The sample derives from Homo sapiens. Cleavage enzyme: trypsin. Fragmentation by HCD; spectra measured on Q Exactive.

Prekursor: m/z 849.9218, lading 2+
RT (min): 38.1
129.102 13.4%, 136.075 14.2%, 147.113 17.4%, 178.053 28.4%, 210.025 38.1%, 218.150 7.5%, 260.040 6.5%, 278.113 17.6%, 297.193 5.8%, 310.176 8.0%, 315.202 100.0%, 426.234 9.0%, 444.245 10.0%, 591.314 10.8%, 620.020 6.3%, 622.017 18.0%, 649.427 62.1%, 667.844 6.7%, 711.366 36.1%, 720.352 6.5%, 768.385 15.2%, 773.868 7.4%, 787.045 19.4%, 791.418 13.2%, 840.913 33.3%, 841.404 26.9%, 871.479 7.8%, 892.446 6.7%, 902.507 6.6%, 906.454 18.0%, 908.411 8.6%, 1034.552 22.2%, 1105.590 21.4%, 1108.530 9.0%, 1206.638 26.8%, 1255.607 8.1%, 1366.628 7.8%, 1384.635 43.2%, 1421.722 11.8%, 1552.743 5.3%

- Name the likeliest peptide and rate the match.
  YNSQTAKDSIFEPAK [99%]

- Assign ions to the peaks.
  147.113 y1; 218.150 y2; 315.202 y3; 444.245 y4; 591.314 y5; 906.454 y8; 1034.552 y9; 1105.590 y10; 1206.638 y11; 667.844 y12²⁺; 1421.722 y13; 711.366 y13²⁺; 768.385 y14²⁺; 278.113 b2; 908.411 b8; 1108.530 b10; 1255.607 b11; 1384.635 b12; 1552.743 b14; 129.102 y1-H2O; 297.193 y3-H2O; 426.234 y4-H2O; 1366.628 b12-H2O; 840.913 precursor-H2O²⁺; 841.404 precursor-NH3²⁺; 136.075 imm. Y